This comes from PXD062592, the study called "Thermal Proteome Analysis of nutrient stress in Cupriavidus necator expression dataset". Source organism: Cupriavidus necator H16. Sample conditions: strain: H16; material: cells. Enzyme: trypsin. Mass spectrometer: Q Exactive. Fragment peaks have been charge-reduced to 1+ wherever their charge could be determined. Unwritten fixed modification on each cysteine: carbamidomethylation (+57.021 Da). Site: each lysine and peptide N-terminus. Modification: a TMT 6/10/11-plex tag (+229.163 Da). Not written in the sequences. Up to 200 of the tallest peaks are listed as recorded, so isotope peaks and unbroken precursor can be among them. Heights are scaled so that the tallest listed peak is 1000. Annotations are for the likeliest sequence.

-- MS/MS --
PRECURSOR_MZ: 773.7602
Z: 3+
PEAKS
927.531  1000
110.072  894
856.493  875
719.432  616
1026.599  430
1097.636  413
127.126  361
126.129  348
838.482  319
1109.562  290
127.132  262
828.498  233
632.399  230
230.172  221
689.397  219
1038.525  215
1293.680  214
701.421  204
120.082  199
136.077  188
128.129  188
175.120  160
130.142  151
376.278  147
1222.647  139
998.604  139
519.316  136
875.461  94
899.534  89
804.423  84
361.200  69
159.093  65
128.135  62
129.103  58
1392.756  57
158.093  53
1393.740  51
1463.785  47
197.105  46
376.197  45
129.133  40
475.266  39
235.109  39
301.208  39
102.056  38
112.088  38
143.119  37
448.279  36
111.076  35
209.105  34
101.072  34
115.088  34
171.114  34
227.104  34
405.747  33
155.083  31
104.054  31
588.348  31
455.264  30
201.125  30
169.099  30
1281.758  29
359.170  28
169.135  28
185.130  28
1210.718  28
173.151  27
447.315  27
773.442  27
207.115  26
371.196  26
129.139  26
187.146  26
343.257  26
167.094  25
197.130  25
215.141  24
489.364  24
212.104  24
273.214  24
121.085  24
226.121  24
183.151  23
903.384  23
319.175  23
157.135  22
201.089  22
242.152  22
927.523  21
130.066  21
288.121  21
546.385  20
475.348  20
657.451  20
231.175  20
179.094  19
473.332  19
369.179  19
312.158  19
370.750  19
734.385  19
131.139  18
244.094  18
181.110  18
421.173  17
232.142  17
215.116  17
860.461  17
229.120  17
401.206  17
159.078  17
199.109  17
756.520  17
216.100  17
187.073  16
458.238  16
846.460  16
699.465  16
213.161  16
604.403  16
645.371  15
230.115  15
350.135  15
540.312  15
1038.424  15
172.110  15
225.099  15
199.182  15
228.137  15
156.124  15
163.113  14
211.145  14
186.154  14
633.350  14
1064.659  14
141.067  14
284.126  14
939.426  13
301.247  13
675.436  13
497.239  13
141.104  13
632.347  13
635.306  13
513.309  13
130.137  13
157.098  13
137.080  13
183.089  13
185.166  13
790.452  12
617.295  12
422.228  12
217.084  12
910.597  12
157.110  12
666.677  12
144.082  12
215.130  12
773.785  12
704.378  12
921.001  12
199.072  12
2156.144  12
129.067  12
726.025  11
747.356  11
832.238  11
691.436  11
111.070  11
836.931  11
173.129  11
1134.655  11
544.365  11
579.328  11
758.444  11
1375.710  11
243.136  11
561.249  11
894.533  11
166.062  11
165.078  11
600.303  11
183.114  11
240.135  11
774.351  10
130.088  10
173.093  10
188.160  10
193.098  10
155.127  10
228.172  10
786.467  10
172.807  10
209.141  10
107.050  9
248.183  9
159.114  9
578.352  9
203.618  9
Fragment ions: imm. H 110.072, imm. H isotope 111.076, imm. R-NH3 112.088, imm. F 120.082, imm. F isotope 121.085, tag reporter 126.129, tag reporter 127.126, tag reporter 127.132, tag reporter 128.129, tag reporter 128.135, VG-CO internal 129.103, tag reporter 129.133, tag reporter 129.139, tag reporter 130.137, tag reporter 130.142, tag reporter 131.139, imm. Y 136.077, imm. Y isotope 137.080, AV-CO internal 143.119, VG internal 157.098, y1-H2O 157.110, AL-CO internal 157.135, y1-NH3 158.093, AD-CO internal 159.078, AV internal 171.114, LS-CO internal 173.129, y1 175.120, HA-CO internal 181.110, LS-H2O internal 183.114, AL internal 185.130, LV-CO internal 185.166, AD internal 187.073, TL-CO internal 187.146, SH-CO internal 197.105, TL-H2O internal 197.130, DT-H2O internal 199.072, LS internal 201.125, AY-CO internal 207.115, HA internal 209.105, LV internal 213.161, y2-NH3 215.116, TL internal 215.141, DT internal 217.084, SH internal 225.099, intact tag 230.172, intact tag isotope 231.175, y2 232.142, AY internal 235.109, AVA internal 242.152, a1 273.214, ADT internal 288.121, b1 301.208, y3 319.175, YAD internal 350.135, y4-NH3 359.170, y4 376.197, ADTL internal 401.206, AYAD internal 421.173, b2 448.279, b7-H2O++ 455.264, y5-NH3 458.238, y5 475.266, b3 519.316, b9-H2O++ 540.312, y6 588.348, a4 604.403, b4 632.399, y7 689.397, a5 691.436, b5-H2O 701.421, b5 719.432, y8 804.423, a6 828.498, b6-H2O 838.482, b6 856.493, y9 875.461, a7 899.534, b7 927.523, a8 998.604, b8 1026.599, y10 1038.525, b9 1097.636, y11 1109.562, b10 1210.718, y12 1222.647, b11 1281.758, y13 1293.680, y14-NH3 1375.710, y14 1392.756, y15 1463.785
Best match: AFALSHAVAIAYADTLVGSGR, secure, 99%
Mods: only the fixed ones
Elemental formula: C102[13C]4H168N27[15N]O30
Precursor error: +0.1 ppm
Backbone bonds with an ion: 20 of 20
Precursor neutral mass: 2318.259 Da
Residues whose order the peaks leave open: none